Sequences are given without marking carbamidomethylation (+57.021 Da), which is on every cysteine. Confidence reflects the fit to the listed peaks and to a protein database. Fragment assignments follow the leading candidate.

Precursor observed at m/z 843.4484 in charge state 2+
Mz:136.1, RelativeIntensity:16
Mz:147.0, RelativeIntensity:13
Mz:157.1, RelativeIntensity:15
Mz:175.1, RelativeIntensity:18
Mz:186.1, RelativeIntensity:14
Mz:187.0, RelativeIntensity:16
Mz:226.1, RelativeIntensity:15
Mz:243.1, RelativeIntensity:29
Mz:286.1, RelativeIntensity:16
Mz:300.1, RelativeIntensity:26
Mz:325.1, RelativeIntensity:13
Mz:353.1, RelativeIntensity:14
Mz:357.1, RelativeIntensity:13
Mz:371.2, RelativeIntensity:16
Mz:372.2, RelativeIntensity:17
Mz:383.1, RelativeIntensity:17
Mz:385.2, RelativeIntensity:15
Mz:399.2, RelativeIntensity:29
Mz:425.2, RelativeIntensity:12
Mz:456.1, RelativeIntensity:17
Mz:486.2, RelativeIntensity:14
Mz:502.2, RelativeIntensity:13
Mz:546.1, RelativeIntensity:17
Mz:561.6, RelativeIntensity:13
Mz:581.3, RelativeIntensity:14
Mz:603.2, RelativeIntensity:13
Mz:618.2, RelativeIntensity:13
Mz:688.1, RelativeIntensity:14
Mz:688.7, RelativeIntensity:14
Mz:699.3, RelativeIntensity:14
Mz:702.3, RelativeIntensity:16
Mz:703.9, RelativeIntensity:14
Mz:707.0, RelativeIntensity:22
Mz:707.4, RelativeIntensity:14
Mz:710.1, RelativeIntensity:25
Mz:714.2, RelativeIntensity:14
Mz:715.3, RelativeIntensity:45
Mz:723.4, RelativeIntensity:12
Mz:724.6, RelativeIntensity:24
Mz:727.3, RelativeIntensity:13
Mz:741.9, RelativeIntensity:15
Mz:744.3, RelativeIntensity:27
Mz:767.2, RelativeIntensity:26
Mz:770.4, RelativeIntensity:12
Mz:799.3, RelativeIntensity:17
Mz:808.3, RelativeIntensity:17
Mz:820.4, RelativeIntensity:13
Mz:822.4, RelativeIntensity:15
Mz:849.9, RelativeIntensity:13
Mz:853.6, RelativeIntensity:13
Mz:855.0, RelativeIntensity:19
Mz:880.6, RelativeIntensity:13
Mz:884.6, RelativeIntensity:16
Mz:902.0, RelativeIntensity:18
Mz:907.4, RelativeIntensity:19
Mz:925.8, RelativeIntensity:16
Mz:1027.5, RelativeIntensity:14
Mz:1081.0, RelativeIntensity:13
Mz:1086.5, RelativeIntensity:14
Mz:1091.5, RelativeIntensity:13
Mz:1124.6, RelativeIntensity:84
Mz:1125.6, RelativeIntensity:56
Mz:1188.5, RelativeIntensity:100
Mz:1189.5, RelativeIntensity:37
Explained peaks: y1 +R = 175.1, y6 = 707.4, y7 +T = 808.3, y8 +V = 907.4, y10 +AL = 1091.5, y11 +P = 1188.5, b2 +LE = 243.1, b3 +G = 300.1, b4 +V = 399.2, y1-18 = 157.1, a4 = 371.2, y11+i = 1189.5
Leading candidate: LEGVVPALVTVGDM(+15.99)NR [secure, 99%]
Formula: C72H124N20O24S
Calculated mass: 1684.8818 Da
Precursor error: +0.3 ppm
Intensity explained: 26%
Cleavages seen: 9 of 15
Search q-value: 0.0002
Precursor neutral mass: 1684.882 Da
Order taken from the database: L1-E2, A7-L8, V11-N15

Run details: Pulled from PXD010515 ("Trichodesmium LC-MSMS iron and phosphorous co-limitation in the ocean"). Sample origin: Trichodesmium erythraeum IMS101. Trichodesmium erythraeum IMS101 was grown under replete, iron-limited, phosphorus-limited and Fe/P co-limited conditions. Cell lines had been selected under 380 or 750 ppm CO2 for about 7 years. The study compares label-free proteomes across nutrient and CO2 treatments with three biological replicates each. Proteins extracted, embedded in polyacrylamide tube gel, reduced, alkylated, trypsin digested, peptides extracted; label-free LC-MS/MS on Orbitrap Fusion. The sample: strain: IMS101. The enzyme used for digestion was trypsin. These spectra were measured on Orbitrap Fusion. Fragment masses are of low resolution, good to about 0.5 m/z.